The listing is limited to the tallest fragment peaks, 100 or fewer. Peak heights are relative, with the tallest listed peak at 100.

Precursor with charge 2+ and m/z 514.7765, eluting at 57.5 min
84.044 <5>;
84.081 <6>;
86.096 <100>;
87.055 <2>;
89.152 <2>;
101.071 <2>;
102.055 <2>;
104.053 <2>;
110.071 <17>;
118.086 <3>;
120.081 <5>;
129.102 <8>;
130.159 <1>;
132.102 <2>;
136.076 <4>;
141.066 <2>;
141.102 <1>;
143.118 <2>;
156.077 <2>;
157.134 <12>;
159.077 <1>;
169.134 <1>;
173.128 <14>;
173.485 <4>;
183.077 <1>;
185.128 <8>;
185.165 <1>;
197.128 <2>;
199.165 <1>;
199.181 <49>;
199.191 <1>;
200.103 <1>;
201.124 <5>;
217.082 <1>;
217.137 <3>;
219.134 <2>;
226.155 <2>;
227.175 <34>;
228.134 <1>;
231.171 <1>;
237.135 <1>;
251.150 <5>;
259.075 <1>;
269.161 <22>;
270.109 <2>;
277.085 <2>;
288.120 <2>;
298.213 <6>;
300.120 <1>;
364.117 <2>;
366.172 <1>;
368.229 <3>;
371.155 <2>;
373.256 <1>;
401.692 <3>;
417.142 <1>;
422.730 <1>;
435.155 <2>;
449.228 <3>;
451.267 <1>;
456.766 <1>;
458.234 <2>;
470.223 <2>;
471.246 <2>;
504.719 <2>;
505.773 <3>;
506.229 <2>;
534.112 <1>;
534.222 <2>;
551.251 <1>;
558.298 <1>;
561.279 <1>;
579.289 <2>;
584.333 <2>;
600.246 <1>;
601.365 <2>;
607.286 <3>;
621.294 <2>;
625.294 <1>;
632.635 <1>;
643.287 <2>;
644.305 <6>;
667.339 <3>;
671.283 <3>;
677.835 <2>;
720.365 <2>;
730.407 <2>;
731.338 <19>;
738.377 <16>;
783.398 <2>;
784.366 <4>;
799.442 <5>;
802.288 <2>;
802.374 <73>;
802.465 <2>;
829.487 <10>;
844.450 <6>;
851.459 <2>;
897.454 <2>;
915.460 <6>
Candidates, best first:
- LLASEM[Oxidation]VHL [99%]
Modifications: oxidation on M6
Chemical formula: C45H77N11O14S
Explained intensity: 73%
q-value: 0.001
Organism: Homo sapiens
What each peak is: Imm-L/I (86.096) | y7 (802.374) | a2 (199.181) | b2 (227.175) | y2 (269.161) | y6 (731.338) | Imm-H (110.071) | y7-CH4SO (738.377) | internal-LA-CO (157.134) | internal-LA (185.128) | y8 (915.460) | y5 (644.305) | b3 (298.213) | y2-H2O (251.150) | Imm-E-H2O (84.044) | y7-H2O (784.366) | y6-CH4SO (667.339) | p-H2O++ (505.773) | y7++ (401.692) | y3 (368.229) | b8++ (449.228) | Imm-E (102.055) | internal-SEM[Oxidation] (364.117) | internal-ASE-H2O (270.109) | internal-EM[Oxidation] (277.085) | internal-ASEM[Oxidation] (435.155) | internal-ASE (288.120) | y8++ (458.234) | y1 (132.102) | b8 (897.454) | Imm-M (104.053) | y8-CH4SO (851.459) | internal-AS-H2O (141.066) | internal-AS (159.077) | internal-VH (237.135) | internal-SE (217.082) | y4-CH4SO (451.267) | y6++ (366.172) | internal-EM[Oxidation]-H2O (259.075)

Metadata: Origin (species): Homo sapiens. Which protease was used? None; the peptides were measured undigested. MS/MS on Orbitrap Fusion, fragmentation by HCD.